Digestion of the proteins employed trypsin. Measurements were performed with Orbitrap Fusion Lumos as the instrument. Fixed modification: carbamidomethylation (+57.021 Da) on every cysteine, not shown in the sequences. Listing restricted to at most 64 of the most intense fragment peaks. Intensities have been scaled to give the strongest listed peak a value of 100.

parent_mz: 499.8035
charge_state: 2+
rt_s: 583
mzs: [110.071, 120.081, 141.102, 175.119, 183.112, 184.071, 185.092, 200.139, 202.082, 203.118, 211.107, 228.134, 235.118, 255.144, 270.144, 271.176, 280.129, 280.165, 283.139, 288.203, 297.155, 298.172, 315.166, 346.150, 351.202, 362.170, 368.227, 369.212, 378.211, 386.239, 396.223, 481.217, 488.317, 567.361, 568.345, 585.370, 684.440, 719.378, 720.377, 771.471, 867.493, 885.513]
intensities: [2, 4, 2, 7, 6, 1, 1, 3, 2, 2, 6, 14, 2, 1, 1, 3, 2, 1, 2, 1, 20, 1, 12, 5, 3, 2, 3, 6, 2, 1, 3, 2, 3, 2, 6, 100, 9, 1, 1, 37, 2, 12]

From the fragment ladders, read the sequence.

Given a precursor m/z of 499.8035 and a charge of 2+, the neutral mass equals 997.592 Da.

In the y series, reading runs from the C-terminus and begins at water plus a proton (19.018):
y1 175.119: +156.101 = R
y2 288.203: +113.084 = L/I
y4 488.317: +200.114 = a gap that may be L/I + S, or T + V (this step gives no order)
y5 585.370: +97.053 = P
y6 684.440: +99.070 = V
y7 771.471: +87.031 = S
y8 885.513: +114.042 = N
From the last y ion to the whole peptide (MH+): 113.09 = L/I

Start at 1.007 (a proton) and follow the b series from the N-terminus:
b2 228.134: +227.127 = a gap that may be A + R, or L/I + N, or Q + V (this step gives no order)
b3 315.166: +87.032 = S

Reading, N- to C-terminus: LNSVP<200.114>LR (unresolved stretches are given as masses). Leu and Ile weigh the same, so both are written L.

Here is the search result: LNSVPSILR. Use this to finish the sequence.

SI accounts for the 200.114 gap (calc. 200.116).
Calculated mass 997.592 Da; observed 997.592 Da.

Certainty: 0.99
Annotation: 585.37 (y5) | 771.47 (y7) | 297.16 (b3-H2O) | 228.13 (b2) | 885.51 (y8) | 315.17 (b3) | 684.44 (y6) | 175.12 (y1) | 211.11 (b2-NH3) | 568.35 (y5-NH3) | 396.22 (b4-H2O) | 488.32 (y4) | 271.18 (y2-NH3) | 200.14 (a2) | 202.08 (NS internal) | 567.36 (y5-H2O) | 386.24 (y7(2+)) | 185.09 (PS internal) | 288.20 (y2) | 184.07 (NS-H2O internal)